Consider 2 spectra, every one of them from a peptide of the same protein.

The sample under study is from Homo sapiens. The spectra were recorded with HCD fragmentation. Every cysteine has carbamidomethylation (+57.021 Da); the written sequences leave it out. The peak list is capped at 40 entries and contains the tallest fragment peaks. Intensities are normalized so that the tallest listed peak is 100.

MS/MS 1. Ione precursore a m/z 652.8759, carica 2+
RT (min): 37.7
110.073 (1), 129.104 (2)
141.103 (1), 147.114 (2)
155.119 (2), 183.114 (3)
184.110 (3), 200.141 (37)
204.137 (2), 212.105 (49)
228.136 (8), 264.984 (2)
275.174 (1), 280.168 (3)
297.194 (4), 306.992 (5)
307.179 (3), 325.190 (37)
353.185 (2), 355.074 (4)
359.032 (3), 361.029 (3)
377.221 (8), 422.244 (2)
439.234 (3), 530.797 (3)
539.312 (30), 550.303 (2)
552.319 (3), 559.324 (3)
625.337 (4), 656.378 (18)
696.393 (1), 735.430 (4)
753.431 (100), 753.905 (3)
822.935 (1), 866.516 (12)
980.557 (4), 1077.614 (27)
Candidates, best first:
1) NIPNLPPGGGLAGK: 99%
What each peak is: 147.114 y1; 204.137 y2; 275.174 y3; 559.324 y7; 280.168 y7^2+; 656.378 y8; 753.431 y9; 377.221 y9^2+; 866.516 y10; 980.557 y11; 1077.614 y12; 539.312 y12^2+; 228.136 b2; 325.190 b3; 439.234 b4; 552.319 b5; 129.104 y1-H2O; 530.797 y12-NH3^2+; 307.179 b3-H2O; 200.141 a2; 297.194 a3; 184.110 PN-CO internal; 212.105 PN internal; 422.244 PNLP internal

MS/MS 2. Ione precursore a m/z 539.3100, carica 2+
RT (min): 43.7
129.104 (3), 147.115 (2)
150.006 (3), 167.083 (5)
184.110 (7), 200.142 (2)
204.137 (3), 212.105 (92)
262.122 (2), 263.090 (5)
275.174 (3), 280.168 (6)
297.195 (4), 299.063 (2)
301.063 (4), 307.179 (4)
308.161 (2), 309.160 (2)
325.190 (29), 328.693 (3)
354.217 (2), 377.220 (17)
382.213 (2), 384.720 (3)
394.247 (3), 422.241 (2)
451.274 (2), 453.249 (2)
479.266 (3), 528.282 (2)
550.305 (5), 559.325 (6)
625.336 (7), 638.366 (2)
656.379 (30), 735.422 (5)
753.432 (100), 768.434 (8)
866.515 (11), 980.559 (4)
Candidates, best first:
1) PNLPPGGGLAGK: 99%
What each peak is: 147.115 y1; 204.137 y2; 275.174 y3; 559.325 y7; 280.168 y7^2+; 656.379 y8; 328.693 y8^2+; 753.432 y9; 377.220 y9^2+; 866.515 y10; 980.559 y11; 212.105 b2; 325.190 b3; 422.241 b4; 129.104 y1-H2O; 307.179 b3-H2O; 308.161 b3-NH3; 184.110 a2; 297.195 a3; 394.247 a4; 309.160 PPGG internal; 382.213 PGGGL internal; 453.249 PGGGLA internal; 479.266 PPGGGL internal

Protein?
Protein phosphatase 1B (PPM1B, O75688).

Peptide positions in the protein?
NIPNLPPGGGLAGK (346-359), PNLPPGGGLAGK (348-359).

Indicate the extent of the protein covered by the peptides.
14 out of 479 residues (3%).